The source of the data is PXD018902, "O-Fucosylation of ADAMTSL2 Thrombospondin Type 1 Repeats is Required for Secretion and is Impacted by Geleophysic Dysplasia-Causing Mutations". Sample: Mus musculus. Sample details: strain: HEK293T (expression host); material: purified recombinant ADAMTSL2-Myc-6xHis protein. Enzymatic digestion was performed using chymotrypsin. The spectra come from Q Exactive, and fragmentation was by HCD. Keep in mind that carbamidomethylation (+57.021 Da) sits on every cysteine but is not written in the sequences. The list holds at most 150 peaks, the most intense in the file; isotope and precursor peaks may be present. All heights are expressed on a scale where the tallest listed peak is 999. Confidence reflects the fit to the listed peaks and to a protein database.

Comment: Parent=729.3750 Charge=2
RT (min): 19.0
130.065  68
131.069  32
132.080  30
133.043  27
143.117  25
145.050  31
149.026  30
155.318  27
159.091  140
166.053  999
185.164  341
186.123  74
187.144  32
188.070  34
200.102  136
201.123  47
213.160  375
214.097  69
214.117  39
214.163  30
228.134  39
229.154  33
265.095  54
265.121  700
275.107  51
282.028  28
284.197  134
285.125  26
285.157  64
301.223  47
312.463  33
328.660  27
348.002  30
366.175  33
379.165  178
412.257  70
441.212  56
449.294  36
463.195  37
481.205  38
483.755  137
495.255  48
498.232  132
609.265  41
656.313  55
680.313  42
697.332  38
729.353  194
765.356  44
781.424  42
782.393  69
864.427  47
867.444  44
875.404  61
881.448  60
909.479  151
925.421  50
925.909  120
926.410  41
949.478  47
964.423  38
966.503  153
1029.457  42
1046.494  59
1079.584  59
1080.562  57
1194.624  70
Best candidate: IVAQGPTNQGLNVM[Oxidation]
Posterior probability: 99%
Formula: C61H104N18O21S; Theoretical neutral mass: 1456.7344 Da; Precursor error: +0.7 ppm; Bonds covered: 9 of 13; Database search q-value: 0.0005; Protein: ADAMTS-like protein 2 (Adamtsl2, Q7TSK7); Taxon: Mus musculus; Precursor neutral mass: 1456.735 Da; Stretches of unproven order: I1-V2, G5-N8
Peak annotations: y1 at 166.053 | a2 at 185.164 | internal NV-CO at 186.123 | internal AQ at 200.102 | y2-CH4SO at 201.123 | b2 at 213.160 | internal NV at 214.117 | b2+i at 214.163 | internal LN at 228.134 | y2 at 265.121 | b3 at 284.197 | internal GLN at 285.157 | y3 at 379.165 | b4 at 412.257 | internal PTNQ at 441.212 | internal PTNQG at 498.232 | b8 at 781.424 | b9 at 909.479 | b10-NH3 at 949.478 | b10 at 966.503 | y10 at 1046.494 | b11 at 1079.584